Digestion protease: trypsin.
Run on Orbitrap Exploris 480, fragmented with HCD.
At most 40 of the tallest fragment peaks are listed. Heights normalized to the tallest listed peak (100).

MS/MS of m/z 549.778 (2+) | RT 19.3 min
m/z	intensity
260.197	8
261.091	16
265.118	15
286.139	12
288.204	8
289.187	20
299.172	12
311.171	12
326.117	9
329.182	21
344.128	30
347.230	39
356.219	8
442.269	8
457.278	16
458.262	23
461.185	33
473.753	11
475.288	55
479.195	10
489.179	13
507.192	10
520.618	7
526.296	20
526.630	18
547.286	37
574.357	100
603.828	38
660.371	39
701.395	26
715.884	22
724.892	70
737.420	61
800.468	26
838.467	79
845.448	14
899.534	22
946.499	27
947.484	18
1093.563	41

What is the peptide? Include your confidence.
* EMTYVQSLK (prob. 99%)

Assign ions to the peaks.
ion	m/z
y(2)	260.20
b(2)	261.09
TY internal	265.12
b(3)-H2O	344.13
y(3)	347.23
y(4)-H2O	457.28
y(4)-NH3	458.26
y(4)	475.29
b(4)-H2O	507.19
y(5)	574.36
y(6)	737.42
y(7)	838.47
Further peaks fit a co-eluting peptide: AKELIFTGDRIDAAK (3+, m/z 549.97): y(3) 289.19, b(3) 329.18, b(4) 442.27, y(8) 845.45, y(9) 946.50, y(10) 1093.56